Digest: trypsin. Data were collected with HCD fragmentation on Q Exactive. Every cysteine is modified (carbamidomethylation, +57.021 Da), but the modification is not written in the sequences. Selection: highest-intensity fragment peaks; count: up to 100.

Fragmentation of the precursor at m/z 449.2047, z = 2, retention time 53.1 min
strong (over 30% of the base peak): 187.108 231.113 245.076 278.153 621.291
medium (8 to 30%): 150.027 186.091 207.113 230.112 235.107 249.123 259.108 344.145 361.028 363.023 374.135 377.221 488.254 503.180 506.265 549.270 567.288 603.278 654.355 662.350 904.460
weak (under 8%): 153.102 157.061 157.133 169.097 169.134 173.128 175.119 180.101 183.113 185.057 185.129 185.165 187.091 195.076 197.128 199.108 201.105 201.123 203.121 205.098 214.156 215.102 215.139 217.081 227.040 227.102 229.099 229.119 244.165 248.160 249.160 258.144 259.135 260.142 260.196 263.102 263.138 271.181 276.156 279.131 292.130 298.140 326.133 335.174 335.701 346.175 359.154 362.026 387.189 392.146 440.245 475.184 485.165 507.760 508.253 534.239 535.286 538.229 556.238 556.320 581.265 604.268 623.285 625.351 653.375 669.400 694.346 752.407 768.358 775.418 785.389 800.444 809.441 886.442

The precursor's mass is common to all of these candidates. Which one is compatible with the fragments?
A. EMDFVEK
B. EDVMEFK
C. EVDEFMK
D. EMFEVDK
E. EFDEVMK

E, which is EFDEVMK.

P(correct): 99%
Fragment matches:
ion	m/z
a2+	249.123
b2-H2O+	259.108
y2-H2O+	260.142
y2+	278.153
internal DEV-H2O	326.133
internal DEV	344.145
b3-H2O+	374.135
y3+	377.221
b3+	392.146
internal DEVM	475.184
y4-H2O+	488.254
b4-H2O+	503.180
y4+	506.265
y5-H2O+	603.278
y5-NH3+	604.268
y5+	621.291
y6+	768.358